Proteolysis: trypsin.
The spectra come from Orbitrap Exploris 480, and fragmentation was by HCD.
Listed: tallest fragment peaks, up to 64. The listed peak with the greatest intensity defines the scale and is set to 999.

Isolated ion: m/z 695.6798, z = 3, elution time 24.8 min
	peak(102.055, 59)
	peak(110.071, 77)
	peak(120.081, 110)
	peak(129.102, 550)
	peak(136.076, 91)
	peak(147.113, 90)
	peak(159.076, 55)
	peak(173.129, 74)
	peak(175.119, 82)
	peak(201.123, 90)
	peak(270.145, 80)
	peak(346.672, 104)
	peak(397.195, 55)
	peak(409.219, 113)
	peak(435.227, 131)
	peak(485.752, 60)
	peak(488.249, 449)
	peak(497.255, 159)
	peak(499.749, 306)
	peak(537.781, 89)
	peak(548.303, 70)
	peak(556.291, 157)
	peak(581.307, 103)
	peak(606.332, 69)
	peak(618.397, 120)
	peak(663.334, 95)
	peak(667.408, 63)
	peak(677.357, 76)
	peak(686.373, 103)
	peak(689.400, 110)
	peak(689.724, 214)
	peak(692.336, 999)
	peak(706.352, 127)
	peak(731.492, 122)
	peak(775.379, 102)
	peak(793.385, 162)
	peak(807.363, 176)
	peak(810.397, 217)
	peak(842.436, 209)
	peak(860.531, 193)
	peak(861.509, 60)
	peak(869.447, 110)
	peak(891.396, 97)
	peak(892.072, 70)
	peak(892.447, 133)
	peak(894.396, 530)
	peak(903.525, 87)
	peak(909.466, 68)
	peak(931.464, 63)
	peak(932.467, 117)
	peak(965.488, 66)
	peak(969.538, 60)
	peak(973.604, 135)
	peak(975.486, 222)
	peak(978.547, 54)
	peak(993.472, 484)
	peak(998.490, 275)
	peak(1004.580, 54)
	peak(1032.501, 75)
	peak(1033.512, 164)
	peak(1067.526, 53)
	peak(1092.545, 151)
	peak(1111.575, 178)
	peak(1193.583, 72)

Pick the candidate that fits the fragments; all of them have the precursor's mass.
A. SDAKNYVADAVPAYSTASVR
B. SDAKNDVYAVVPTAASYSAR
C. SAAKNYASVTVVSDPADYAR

(C)

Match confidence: high, 99%
Peaks accounted for:
- 175.119: y1
- 409.219: y3
- 692.336: y6
- 346.672: y6 2+
- 807.363: y7
- 894.396: y8
- 993.472: y9
- 1193.583: y11
- 159.076: b2
- 706.352: b7
- 793.385: b8
- 397.195: b8 2+
- 892.447: b9
- 497.255: b10 2+
- 775.379: b8-H2O
- 975.486: b10-H2O
- 488.249: b10-H2O 2+
- 537.781: b11-H2O 2+
- 173.129: internal VT-CO
- 201.123: internal VT
- 136.076: imm. Y
Looks chimeric with: VKYKGTLLDGTVFDDTKGK, 3+, precursor 695.71. Ions: y1 147.113, y5 548.303, y6 663.334, y7 810.397, y8 909.466